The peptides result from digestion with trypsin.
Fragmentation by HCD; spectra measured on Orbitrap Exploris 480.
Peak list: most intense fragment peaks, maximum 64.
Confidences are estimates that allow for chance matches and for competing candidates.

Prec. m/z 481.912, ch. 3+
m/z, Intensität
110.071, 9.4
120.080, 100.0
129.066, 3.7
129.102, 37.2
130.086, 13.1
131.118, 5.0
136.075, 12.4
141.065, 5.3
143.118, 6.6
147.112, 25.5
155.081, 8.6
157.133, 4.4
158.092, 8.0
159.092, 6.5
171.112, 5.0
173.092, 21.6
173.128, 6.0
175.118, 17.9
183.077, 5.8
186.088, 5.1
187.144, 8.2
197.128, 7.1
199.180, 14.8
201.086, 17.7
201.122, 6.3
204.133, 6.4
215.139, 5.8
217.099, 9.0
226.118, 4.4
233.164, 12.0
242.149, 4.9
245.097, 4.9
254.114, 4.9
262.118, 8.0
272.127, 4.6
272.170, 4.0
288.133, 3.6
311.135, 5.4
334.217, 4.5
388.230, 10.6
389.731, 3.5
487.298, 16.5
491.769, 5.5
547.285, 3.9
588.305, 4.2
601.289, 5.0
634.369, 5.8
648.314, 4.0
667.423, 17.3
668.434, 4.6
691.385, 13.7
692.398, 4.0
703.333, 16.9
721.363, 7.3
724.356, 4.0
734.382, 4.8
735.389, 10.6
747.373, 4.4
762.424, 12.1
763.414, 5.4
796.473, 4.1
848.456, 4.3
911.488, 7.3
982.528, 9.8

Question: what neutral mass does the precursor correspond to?
Result 1442.714 Da; calc: (m/z − 1.00728) × 3.

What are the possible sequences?
FNAEADEPRPGLK
Confidence: very strong

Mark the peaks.
| m/z | ion |
|---|---|
| 120.080 | imm. F |
| 129.102 | y1-H2O |
| 130.086 | y1-NH3 |
| 147.112 | y1 |
| 262.118 | b2 |
| 334.217 | y6^2 |
| 389.731 | y7-H2O^2 |
| 491.769 | y9^2 |
| 547.285 | y10-H2O^2 |
| 667.423 | y6 |
| 796.473 | y7 |
| 911.488 | y8 |
| 982.528 | y9 |